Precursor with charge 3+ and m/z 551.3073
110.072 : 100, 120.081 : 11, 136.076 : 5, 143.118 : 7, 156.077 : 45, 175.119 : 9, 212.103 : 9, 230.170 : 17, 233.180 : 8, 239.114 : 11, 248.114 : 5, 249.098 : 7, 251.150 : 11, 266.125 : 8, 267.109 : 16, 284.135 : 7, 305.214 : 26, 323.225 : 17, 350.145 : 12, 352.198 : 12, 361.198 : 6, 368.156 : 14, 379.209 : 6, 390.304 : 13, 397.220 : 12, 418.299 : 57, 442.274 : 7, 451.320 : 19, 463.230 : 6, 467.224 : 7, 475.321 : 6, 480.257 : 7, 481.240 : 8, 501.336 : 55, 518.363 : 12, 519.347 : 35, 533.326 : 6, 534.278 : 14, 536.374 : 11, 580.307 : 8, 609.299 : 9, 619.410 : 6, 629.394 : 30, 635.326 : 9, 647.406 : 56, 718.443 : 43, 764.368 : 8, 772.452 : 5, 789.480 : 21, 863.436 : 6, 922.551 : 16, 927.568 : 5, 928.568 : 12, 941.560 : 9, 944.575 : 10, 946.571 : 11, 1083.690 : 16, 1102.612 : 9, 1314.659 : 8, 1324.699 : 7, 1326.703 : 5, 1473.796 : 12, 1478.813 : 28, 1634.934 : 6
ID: [TMTpro]-LTQAAVETHLQH - 99%
Elemental formula: C66[13C]7H119N19[15N]2O22 | Calculated monoisotopic mass: 1650.9014 Da | Error: -0.8 ppm | Source protein: Atypical kinase COQ8A, mitochondrial (COQ8A, Q8NI60) | Species: Homo sapiens | Observed mass: 1650.900 Da | Residues whose order the peaks leave open: none
Matched peaks:
156.077,y1
284.135,y2
397.220,y3
534.278,y4
635.326,y5
764.368,y6
863.436,y7
418.299,b1
519.347,b2
647.406,b3
718.443,b4
789.480,b5
266.125,y2-H2O
267.109,y2-NH3
379.209,y3-H2O
609.299,y11-NH3++
501.336,b2-H2O
629.394,b3-H2O
772.452,b5-NH3
390.304,a1
619.410,a3
239.114,internal-TH
251.150,internal-HL
350.145,internal-ETH-H2O
352.198,internal-THL
368.156,internal-ETH
467.224,internal-VETH
480.257,internal-THLQ
481.240,internal-ETHL
110.072,immonium H
305.214,whole tag

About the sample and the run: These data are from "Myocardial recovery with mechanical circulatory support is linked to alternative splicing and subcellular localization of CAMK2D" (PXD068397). The biological material was derived from Homo sapiens. Proteins were cut into peptides with trypsin. Spectra from Q Exactive HF-X. Charge deconvolution was applied to those fragments whose charge was readable.